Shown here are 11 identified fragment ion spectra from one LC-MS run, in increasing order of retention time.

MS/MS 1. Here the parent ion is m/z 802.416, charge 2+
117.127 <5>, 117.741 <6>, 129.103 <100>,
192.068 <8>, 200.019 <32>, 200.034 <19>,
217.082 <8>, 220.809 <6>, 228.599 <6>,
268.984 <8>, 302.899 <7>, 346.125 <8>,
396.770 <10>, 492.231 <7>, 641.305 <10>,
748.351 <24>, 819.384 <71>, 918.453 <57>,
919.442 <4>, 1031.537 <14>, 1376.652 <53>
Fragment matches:
| m/z | ion |
|---|---|
| 492.23 | y4 |
| 748.35 | y7 +GAQ |
| 819.38 | y8 +A |
| 918.45 | y9 +V |
| 1031.54 | y10 +I |
| 1376.65 | y13 +SEE |
| 129.10 | y1-18 |
| 217.08 | SE internal |
| 346.13 | SEE internal |
Assignment: VKSEEIVAGAQSEEK
Confidence: strong
Formula: C67H114N18O27
Calculated monoisotopic mass: 1602.8101 Da
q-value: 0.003

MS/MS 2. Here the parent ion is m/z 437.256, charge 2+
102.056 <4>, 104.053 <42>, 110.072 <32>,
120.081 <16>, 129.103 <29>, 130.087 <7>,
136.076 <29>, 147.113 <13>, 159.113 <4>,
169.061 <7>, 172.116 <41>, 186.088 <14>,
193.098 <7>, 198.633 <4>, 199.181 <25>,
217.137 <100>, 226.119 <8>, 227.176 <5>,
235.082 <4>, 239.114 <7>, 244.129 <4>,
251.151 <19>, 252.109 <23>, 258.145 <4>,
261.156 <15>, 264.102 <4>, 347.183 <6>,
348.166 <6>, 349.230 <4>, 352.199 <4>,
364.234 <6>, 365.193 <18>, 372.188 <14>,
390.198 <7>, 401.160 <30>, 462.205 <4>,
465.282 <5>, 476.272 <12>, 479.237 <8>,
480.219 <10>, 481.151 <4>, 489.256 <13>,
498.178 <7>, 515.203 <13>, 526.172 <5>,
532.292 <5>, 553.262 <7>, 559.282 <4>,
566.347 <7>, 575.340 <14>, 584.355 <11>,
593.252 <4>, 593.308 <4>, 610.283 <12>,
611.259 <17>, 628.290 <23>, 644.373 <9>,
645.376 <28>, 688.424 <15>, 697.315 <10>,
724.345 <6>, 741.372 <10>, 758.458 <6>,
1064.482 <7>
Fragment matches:
| m/z | ion |
|---|---|
| 147.11 | y1 +K |
| 476.27 | y4 +SLE |
| 575.34 | y5 +V |
| 688.42 | y6 +I |
| 186.09 | b2 +GQ |
| 129.10 | y1-18 |
| 130.09 | y1-17 |
| 258.15 | y2-18 |
| 169.06 | b2-17 |
| 102.06 | Imm-E |
Assignment: GQIVSLEK
Confidence: strong
Formula: C38H68N10O13
Calculated monoisotopic mass: 872.4967 Da
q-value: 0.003

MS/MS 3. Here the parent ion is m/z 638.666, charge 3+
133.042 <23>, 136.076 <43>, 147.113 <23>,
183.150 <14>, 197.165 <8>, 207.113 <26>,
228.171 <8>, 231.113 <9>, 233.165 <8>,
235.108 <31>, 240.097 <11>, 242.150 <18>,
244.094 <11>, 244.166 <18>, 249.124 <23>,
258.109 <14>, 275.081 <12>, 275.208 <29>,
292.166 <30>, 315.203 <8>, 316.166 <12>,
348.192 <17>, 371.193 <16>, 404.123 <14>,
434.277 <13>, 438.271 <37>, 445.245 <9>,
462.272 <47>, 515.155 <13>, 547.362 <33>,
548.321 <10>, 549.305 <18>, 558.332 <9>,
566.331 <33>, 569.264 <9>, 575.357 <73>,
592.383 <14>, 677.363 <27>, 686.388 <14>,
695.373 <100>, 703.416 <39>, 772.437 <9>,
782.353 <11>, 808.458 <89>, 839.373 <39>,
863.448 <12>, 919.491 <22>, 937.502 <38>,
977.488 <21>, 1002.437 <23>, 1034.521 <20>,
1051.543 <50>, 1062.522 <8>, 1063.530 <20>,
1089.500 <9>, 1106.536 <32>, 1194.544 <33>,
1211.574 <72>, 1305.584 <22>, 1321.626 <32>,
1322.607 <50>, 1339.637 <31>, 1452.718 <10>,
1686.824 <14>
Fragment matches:
| m/z | ion |
|---|---|
| 147.11 | y1 +K |
| 275.21 | y2 +K |
| 438.27 | y3 +Y |
| 566.33 | y4 +Q |
| 695.37 | y5 +E |
| 348.19 | y5^2 |
| 808.46 | y6 +I |
| 937.50 | y7 +E |
| 1051.54 | y8 +N |
| 1211.57 | y9 +C(+57.02) |
| 1339.64 | y10 +Q |
| 1452.72 | y11 +I |
| 1686.82 | y13 +SF |
| 228.17 | b2 +KV |
| 315.20 | b3 +S |
| 462.27 | b4 +F |
| 575.36 | b5 +I |
| 703.42 | b6 +Q |
| 863.45 | b7 +C(+57.02) |
| 977.49 | b8 +N |
| 1106.54 | b9 +E |
| 548.32 | y4-18 |
| 549.31 | y4-17 |
| 677.36 | y5-18 |
| 919.49 | y7-18 |
| 1034.52 | y8-17 |
| 1194.54 | y9-17 |
| 1321.63 | y10-18 |
| 1322.61 | y10-17 |
| 445.25 | b4-17 |
| 558.33 | b5-17 |
| 686.39 | b6-17 |
| 1089.50 | b9-17 |
| 434.28 | a4 |
| 547.36 | a5 |
| 207.11 | SF-28 internal |
| 235.11 | SF internal |
| 240.10 | EQ-18 internal |
| 242.15 | IQ internal |
| 244.09 | NE internal |
| 258.11 | EQ internal |
| 275.08 | C(+57.02)N internal |
| 292.17 | YK internal |
| 371.19 | IEQ internal |
| 404.12 | C(+57.02)NE internal |
| 133.04 | Imm-C(cam) |
| 136.08 | Imm-Y |
Assignment: KVSFIQC(+57.02)NEIEQYKK
Confidence: very strong
Formula: C85H136N22O26S
Calculated monoisotopic mass: 1912.9717 Da
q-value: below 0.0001

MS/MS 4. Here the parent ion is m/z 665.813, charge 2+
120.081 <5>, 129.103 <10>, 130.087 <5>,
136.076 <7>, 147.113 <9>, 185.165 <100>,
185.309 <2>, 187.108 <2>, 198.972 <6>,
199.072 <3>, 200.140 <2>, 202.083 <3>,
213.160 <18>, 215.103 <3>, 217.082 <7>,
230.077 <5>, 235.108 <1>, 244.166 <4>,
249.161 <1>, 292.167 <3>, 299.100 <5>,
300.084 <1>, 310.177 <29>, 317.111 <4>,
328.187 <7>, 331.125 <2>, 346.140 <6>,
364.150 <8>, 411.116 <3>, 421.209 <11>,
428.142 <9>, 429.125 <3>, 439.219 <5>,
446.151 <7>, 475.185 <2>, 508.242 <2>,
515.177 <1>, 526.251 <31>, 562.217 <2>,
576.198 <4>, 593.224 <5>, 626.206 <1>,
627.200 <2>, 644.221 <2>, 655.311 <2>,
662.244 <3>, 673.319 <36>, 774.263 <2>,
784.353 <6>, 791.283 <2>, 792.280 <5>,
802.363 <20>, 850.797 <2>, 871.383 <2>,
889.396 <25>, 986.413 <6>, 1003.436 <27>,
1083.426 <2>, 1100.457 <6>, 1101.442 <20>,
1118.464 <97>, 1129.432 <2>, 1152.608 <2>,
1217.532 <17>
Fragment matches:
| m/z | ion |
|---|---|
| 147.11 | y1 +K |
| 310.18 | y2 +Y |
| 439.22 | y3 +E |
| 526.25 | y4 +S |
| 673.32 | y5 +F |
| 802.36 | y6 +E |
| 889.40 | y7 +S |
| 1003.44 | y8 +N |
| 1118.46 | y9 +D |
| 1217.53 | y10 +V |
| 213.16 | b2 +LV |
| 328.19 | b3 +D |
| 129.10 | y1-18 |
| 130.09 | y1-17 |
| 292.17 | y2-18 |
| 421.21 | y3-18 |
| 508.24 | y4-18 |
| 655.31 | y5-18 |
| 784.35 | y6-18 |
| 871.38 | y7-18 |
| 986.41 | y8-17 |
| 1100.46 | y9-18 |
| 1101.44 | y9-17 |
| 185.17 | a2 |
| 187.11 | VD-28 internal |
| 199.07 | SE-18 internal |
| 202.08 | NS internal |
| 215.10 | VD internal |
| 217.08 | SE internal |
| 230.08 | DN internal |
| 235.11 | FS internal |
| 299.10 | DNS-18 internal |
| 317.11 | DNS internal |
| 331.13 | NSE internal |
| 346.14 | SEF-18 internal |
| 364.15 | SEF internal |
| 446.15 | DNSE internal |
| 120.08 | Imm-F |
| 136.08 | Imm-Y |
Assignment: LVDNSEFSEYK
Confidence: very strong
Formula: C59H87N13O22
Calculated monoisotopic mass: 1329.6089 Da
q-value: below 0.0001

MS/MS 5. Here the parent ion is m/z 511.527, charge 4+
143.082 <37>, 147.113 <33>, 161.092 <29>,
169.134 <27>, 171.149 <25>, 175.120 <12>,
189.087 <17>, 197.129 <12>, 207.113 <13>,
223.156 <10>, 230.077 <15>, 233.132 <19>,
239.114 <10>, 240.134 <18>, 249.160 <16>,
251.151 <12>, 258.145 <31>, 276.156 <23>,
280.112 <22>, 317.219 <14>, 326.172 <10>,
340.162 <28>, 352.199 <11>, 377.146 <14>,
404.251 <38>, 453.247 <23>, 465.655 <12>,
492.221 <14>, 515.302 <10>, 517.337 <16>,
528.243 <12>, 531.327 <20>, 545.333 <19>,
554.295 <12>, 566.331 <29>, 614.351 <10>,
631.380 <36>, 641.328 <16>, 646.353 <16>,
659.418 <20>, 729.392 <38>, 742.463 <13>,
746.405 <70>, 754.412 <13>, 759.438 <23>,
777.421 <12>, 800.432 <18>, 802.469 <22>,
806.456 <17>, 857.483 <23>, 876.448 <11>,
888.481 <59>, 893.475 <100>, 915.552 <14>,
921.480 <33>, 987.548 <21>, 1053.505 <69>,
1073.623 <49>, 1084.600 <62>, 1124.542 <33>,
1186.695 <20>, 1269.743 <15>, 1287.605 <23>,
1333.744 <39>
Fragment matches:
| m/z | ion |
|---|---|
| 175.12 | y1 +R |
| 531.33 | y4 +KVE |
| 646.35 | y5 +D |
| 759.44 | y6 +L |
| 888.48 | y7 +E |
| 987.55 | y8 +V |
| 1084.60 | y9 +P |
Assignment: LKMEIESQPVELDKVER
Confidence: strong
Formula: C88H151N23O30S
Calculated monoisotopic mass: 2042.0718 Da
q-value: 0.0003
Probably mixed in: STTTHILYAC(+57.02)FDNIKEK, 4+, precursor 511.01. Ions: y1 147.11, b2 189.09, y2 276.16, y3 404.25, y4 517.34, b5 528.24, y5 631.38, b6 641.33, y6 746.41, b7 754.41, y7 893.48, y8 1053.51, y9 1124.54, y10 1287.61

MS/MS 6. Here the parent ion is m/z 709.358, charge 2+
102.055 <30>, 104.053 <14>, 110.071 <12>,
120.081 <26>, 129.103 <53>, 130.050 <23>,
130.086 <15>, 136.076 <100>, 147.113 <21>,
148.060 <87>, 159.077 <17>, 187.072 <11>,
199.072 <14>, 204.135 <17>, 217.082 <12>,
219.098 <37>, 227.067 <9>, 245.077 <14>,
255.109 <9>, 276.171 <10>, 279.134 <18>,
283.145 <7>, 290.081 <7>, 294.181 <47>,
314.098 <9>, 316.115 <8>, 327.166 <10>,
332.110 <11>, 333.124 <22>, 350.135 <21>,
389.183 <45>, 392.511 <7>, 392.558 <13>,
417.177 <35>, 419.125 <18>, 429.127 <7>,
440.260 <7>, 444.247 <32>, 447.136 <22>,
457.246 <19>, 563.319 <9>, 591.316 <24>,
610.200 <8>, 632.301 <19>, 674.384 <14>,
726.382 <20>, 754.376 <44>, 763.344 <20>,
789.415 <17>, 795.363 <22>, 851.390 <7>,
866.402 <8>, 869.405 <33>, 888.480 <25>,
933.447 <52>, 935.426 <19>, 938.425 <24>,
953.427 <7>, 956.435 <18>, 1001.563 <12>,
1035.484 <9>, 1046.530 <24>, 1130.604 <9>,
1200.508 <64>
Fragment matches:
| m/z | ion |
|---|---|
| 147.11 | y1 +K |
| 204.14 | y2 +G |
| 632.30 | y7 |
| 763.34 | y8 +M |
| 933.45 | y10 +GL |
| 1046.53 | y11 +I |
| 129.10 | y1-18 |
| 130.09 | y1-17 |
| 255.11 | b3-18 |
| 102.06 | Imm-E |
| 104.05 | Imm-M |
Assignment: QGSVIGLMGENGAGK
Confidence: strong
Formula: C58H100N18O21S
Calculated monoisotopic mass: 1416.7031 Da
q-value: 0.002

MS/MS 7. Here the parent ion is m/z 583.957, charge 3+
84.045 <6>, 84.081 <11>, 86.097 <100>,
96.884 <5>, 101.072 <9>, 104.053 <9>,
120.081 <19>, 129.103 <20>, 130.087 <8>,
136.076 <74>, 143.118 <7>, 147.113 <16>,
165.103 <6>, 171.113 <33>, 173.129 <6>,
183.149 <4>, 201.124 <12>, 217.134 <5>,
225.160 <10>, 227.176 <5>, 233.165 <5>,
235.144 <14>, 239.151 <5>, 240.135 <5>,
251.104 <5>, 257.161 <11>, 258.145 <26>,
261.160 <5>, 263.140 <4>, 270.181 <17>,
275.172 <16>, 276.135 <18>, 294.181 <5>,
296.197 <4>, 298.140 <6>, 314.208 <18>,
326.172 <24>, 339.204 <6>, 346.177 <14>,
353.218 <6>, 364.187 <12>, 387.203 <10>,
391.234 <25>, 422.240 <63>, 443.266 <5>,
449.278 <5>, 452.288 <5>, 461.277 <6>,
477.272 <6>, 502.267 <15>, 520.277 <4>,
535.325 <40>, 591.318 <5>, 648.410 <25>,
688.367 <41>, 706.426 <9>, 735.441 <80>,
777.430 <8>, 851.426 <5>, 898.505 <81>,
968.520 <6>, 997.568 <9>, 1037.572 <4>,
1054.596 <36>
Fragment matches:
| m/z | ion |
|---|---|
| 147.11 | y1 +K |
| 294.18 | y2 +F |
| 391.23 | y3 +P |
| 520.28 | y4 +E |
| 591.32 | y5 +A |
| 688.37 | y6 +P |
| 851.43 | y7 +Y |
| 129.10 | y1-18 |
| 130.09 | y1-17 |
| 502.27 | y4-18 |
| 298.14 | PAE internal |
| 326.17 | PLD internal |
| 84.05 | Imm-E-18 |
| 84.08 | Imm-K-17 |
| 86.10 | Imm-L/I |
| 101.07 | Imm-Q |
| 104.05 | Imm-M |
| 120.08 | Imm-F |
| 136.08 | Imm-Y |
Assignment: MNPLDLSQYPAEPFK
Confidence: very strong
Formula: C80H120N18O24S
Calculated monoisotopic mass: 1748.8444 Da
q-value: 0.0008
Probably mixed in: LGVYSLLFQK, 2+, precursor 584.34. Ions: b2 171.11, b3 270.18, y2 275.17, y3 422.24, y4 535.33, y5 648.41, y6 735.44, y7 898.51, y8 997.57, y9 1054.60

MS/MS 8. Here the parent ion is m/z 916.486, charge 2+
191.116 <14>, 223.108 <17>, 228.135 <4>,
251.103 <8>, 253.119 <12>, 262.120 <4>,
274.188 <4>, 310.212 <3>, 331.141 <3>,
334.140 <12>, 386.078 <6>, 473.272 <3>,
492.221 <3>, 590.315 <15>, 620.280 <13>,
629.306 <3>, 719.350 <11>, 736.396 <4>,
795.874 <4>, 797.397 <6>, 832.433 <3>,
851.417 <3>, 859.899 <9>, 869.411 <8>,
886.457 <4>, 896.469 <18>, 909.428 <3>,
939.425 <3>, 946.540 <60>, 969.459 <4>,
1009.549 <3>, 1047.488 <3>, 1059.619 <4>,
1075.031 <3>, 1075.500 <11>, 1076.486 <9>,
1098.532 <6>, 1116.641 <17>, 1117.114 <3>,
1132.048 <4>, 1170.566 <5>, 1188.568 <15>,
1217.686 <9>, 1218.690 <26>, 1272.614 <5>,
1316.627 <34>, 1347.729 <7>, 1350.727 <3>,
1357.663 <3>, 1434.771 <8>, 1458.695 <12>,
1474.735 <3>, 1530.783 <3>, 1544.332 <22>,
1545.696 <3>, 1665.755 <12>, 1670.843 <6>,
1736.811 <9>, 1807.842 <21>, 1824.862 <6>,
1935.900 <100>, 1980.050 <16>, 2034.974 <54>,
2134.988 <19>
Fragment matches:
| m/z | ion |
|---|---|
| 274.19 | y2 +VR |
| 736.40 | y6 |
| 946.54 | y8 +PL |
| 1059.62 | y9 +L |
| 1116.64 | y10 +G |
| 1217.69 | y11 +T |
| 1530.78 | y14-17 |
| 869.41 | b9-17 |
Assignment: GNLNSETGLPLSVFEVR
Confidence: strong
Formula: C80H130N22O27
Calculated monoisotopic mass: 1830.9476 Da
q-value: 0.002

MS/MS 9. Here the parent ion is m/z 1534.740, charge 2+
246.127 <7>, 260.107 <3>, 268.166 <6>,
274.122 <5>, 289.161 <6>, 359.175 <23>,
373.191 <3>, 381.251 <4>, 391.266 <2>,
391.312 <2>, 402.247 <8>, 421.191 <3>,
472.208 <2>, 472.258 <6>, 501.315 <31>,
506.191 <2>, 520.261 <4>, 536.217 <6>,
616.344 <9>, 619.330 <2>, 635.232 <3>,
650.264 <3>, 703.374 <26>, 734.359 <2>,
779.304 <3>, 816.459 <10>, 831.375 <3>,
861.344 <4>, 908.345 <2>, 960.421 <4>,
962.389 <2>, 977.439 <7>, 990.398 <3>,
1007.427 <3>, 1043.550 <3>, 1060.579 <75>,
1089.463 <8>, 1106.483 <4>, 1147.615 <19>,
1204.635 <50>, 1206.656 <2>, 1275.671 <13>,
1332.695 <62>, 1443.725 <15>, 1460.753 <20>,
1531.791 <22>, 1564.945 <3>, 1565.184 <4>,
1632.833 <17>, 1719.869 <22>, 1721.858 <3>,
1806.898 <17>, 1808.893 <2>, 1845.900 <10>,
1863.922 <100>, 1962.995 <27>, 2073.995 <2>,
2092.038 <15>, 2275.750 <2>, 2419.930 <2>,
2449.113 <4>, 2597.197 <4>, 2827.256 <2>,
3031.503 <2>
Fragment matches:
| m/z | ion |
|---|---|
| 289.16 | y2 +NR |
| 402.25 | y3 +L |
| 501.32 | y4 +V |
| 616.34 | y5 +D |
| 703.37 | y6 +S |
| 816.46 | y7 +L |
| 1060.58 | y9 +PF |
| 1147.62 | y10 +S |
| 1204.64 | y11 +G |
| 1275.67 | y12 +A |
| 1332.70 | y13 +G |
| 1460.75 | y14 +Q |
| 1531.79 | y15 +A |
| 1632.83 | y16 +T |
| 1719.87 | y17 +S |
| 1806.90 | y18 +S |
| 1863.92 | y19 +G |
| 1963.00 | y20 +V |
| 2092.04 | y21 +E |
| 2597.20 | y25 |
| 359.18 | b3 +VVC(+57.02) |
| 472.26 | b4 +I |
| 619.33 | b5 +F |
| 734.36 | b6 +D |
| 977.44 | b8 +NE |
| 1106.48 | b9 +E |
| 1043.55 | y9-17 |
| 1443.73 | y14-17 |
| 1845.90 | y19-18 |
| 831.38 | b7-17 |
| 960.42 | b8-17 |
| 1089.46 | b9-17 |
| 246.13 | C(+57.02)I-28 internal |
| 260.11 | VC(+57.02) internal |
| 274.12 | C(+57.02)I internal |
| 373.19 | VC(+57.02)I internal |
| 421.19 | C(+57.02)IF internal |
| 472.21 | NEEV internal |
| 506.19 | FDNE internal |
| 520.26 | VC(+57.02)IF internal |
| 536.22 | C(+57.02)IFD internal |
Assignment: VVC(+57.02)IFDNEEVGSSTAQGAGSPFLSDVLNR
Confidence: very strong
Formula: C131H206N36O47S
Calculated monoisotopic mass: 3067.4557 Da
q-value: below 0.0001

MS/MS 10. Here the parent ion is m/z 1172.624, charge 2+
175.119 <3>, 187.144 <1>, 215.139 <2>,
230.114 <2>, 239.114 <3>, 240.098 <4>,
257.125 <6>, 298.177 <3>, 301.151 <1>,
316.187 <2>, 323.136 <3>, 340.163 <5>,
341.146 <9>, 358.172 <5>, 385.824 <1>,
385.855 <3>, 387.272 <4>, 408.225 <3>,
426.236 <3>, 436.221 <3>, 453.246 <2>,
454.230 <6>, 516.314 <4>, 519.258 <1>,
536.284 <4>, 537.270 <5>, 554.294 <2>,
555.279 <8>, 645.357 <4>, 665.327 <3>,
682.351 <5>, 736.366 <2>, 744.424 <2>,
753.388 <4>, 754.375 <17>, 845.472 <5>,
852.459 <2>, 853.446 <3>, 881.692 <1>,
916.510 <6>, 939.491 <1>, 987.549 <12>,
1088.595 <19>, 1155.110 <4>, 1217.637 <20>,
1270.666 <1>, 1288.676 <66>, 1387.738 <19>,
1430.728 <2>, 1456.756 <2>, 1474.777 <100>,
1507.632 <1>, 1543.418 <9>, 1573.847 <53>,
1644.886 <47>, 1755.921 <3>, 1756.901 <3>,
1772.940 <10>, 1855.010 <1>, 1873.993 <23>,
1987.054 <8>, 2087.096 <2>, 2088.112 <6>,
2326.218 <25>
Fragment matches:
| m/z | ion |
|---|---|
| 175.12 | y1 +R |
| 387.27 | y3 +IV |
| 516.31 | y4 +E |
| 645.36 | y5 +E |
| 744.42 | y6 +V |
| 845.47 | y7 +T |
| 916.51 | y8 +A |
| 987.55 | y9 +A |
| 1088.60 | y10 +T |
| 1217.64 | y11 +E |
| 1288.68 | y12 +A |
| 1387.74 | y13 +V |
| 1474.78 | y14 +S |
| 1573.85 | y15 +V |
| 1644.89 | y16 +A |
| 1772.94 | y17 +Q |
| 1873.99 | y18 +T |
| 2088.11 | y20 +TL |
| 257.13 | b2 +QQ |
| 358.17 | b3 +T |
| 1270.67 | y12-18 |
| 1456.76 | y14-18 |
| 1755.92 | y17-17 |
| 239.11 | b2-18 |
| 240.10 | b2-17 |
| 340.16 | b3-18 |
| 341.15 | b3-17 |
| 453.25 | b4-18 |
| 454.23 | b4-17 |
| 554.29 | b5-18 |
| 555.28 | b5-17 |
| 682.35 | b6-18 |
| 753.39 | b7-18 |
| 754.38 | b7-17 |
| 852.46 | b8-18 |
| 853.45 | b8-17 |
| 939.49 | b9-18 |
| 187.14 | TL-28 internal |
| 215.14 | TL internal |
| 230.11 | QT internal |
| 298.18 | TLT-18 internal |
| 301.15 | TQA internal |
| 316.19 | TLT internal |
Assignment: QQTLTQAVSVAETAATVEEIVR
Confidence: very strong
Formula: C99H170N28O37
Calculated monoisotopic mass: 2343.2282 Da
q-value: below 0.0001

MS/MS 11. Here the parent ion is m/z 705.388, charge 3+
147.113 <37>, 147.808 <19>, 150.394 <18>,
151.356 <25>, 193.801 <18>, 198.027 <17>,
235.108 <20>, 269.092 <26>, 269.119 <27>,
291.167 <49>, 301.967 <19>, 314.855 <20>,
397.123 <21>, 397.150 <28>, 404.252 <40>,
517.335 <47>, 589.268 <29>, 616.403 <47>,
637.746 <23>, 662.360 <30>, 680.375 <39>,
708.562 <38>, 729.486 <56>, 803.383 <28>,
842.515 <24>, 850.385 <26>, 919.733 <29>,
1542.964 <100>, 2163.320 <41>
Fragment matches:
| m/z | ion |
|---|---|
| 147.11 | y1 +K |
| 291.17 | y3 +SG |
| 404.25 | y4 +L |
| 517.34 | y5 +L |
| 616.40 | y6 +V |
| 729.49 | y7 +L |
| 680.38 | b7 |
| 662.36 | b7-18 |
Assignment: LGHTGTLDSFADGLLVLLSGK
Confidence: strong
Formula: C95H156N24O30
Calculated monoisotopic mass: 2113.1419 Da
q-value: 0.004

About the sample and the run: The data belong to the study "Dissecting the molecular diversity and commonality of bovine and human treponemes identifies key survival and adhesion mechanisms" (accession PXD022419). Sample details: organism: Treponema phagedenis; material: cell pellet. Proteins were digested with trypsin. Acquired on Q Exactive.